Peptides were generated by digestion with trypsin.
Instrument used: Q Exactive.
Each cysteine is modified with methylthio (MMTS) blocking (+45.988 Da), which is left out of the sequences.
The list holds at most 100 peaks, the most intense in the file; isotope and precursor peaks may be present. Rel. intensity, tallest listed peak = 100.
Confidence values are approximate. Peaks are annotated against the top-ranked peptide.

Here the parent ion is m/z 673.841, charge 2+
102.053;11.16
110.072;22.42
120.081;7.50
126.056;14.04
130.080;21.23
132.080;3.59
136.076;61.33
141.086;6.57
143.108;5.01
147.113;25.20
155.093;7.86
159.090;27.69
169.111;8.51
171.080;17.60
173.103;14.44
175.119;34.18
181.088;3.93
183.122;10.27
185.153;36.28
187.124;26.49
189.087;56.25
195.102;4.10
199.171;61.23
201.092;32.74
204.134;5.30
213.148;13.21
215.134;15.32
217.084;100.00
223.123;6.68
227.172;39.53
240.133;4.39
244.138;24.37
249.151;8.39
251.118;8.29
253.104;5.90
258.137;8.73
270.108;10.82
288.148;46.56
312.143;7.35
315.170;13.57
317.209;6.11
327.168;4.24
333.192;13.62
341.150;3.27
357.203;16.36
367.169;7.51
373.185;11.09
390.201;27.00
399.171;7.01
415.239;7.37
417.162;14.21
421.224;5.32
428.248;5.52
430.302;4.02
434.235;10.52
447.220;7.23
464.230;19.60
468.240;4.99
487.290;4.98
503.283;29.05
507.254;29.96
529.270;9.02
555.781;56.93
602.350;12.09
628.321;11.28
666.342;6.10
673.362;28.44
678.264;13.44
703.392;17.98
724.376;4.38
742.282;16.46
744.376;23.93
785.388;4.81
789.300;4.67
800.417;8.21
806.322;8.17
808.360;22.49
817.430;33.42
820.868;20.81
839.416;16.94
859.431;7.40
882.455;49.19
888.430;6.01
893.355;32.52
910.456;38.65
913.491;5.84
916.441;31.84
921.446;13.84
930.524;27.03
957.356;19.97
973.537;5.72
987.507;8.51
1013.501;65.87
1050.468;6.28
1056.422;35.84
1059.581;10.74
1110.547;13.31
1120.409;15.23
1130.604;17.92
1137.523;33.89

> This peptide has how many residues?
12 residues long.

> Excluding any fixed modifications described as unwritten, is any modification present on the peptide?
No, none to report.

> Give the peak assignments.
147.113	y1 +K
390.201	y3 +NE
503.283	y4 +L
602.350	y5 +V
703.392	y6 +T
817.430	y7 +N
930.524	y8 +L
1059.581	y9 +E
1130.604	y10 +A
217.084	b2 +SE
417.162	b4 +AE
800.417	y7-NH3
913.491	y8-NH3
270.108	b3-H2O
189.087	a2
428.248	internal LNTV

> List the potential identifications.
* SEAELNTVLNEK | 99%

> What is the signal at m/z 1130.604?
The ion y10 gives the peak at m/z 1130.604; it corresponds to the last 10 residues (AELNTVLNEK), charge 1+.

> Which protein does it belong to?
Lamin-B2 (LMNB2, P14732), residues 138 to 149.

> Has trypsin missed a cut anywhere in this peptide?
Count: 0.

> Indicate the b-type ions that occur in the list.
b2 and b4.